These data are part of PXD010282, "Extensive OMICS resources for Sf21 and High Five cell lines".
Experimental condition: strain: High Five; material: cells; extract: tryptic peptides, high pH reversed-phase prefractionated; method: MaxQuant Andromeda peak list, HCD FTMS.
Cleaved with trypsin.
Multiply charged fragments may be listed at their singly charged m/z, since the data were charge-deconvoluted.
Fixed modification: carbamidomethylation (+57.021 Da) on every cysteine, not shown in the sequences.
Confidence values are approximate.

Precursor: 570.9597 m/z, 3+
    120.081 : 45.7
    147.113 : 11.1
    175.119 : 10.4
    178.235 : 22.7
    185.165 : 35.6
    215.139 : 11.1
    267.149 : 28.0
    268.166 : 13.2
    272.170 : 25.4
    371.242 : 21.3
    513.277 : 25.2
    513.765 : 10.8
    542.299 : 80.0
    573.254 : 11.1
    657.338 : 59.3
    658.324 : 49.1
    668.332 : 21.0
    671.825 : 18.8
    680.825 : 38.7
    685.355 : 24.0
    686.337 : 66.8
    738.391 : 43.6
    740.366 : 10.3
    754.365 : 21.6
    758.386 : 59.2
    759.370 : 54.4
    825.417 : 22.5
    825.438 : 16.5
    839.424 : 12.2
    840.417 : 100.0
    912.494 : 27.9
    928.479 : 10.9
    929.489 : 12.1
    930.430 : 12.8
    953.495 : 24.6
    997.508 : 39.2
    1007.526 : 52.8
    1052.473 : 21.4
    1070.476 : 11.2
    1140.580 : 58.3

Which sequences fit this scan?
#1 KGEQ(+0.98)EIPGLTDGNVPR: probable, 95%

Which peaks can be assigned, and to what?
m/z 175.12: y1
m/z 215.14: internal LT
m/z 268.17: internal IPG
m/z 272.17: y2
m/z 371.24: y3
m/z 513.28: y10++
m/z 542.30: y5
m/z 573.25: b5
m/z 657.34: y6
m/z 668.33: b6-H2O
m/z 686.34: b6
m/z 740.37: y7-H2O
m/z 754.37: y14-H2O++
m/z 758.39: y7
m/z 840.42: b8
m/z 928.48: y9
m/z 929.49: y9 isotope
m/z 953.50: b9
m/z 1007.53: y10-H2O

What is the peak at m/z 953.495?
The annotation at m/z 953.495 is b9, which stands for the first 9 residues (KGEQEIPGL), charge 1+.

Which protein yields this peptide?
Small ribosomal subunit protein eS6 (RpS6, Q95V32, Spodoptera frugiperda), residues 116 to 131 (shared; other genes: 2).